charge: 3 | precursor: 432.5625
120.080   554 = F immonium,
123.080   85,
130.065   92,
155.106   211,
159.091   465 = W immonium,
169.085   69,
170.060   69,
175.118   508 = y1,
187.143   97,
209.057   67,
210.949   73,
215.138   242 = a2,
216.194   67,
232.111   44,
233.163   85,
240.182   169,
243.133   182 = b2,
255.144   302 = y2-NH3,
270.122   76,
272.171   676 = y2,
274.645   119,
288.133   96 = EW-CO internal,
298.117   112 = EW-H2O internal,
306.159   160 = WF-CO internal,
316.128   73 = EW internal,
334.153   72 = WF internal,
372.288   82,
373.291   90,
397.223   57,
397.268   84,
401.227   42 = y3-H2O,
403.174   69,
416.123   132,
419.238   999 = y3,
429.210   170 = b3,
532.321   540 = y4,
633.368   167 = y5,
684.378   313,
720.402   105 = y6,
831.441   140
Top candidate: LEWFSTLFPR
ID confidence: high
Modifications: none
Formula: C64H90N14O15
Error: -4.1 ppm
Intensity explained: 70%
Organism: Homo sapiens

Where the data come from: Organism of origin: Homo sapiens. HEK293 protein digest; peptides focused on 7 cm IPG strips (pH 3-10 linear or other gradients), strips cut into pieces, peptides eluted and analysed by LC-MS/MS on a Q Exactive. Sample details: run type: fraction series; strain: HEK293; material: cells; dose: 1 mg peptide; fraction: 03. The proteins underwent trypsin digestion. Peptides were fragmented with HCD.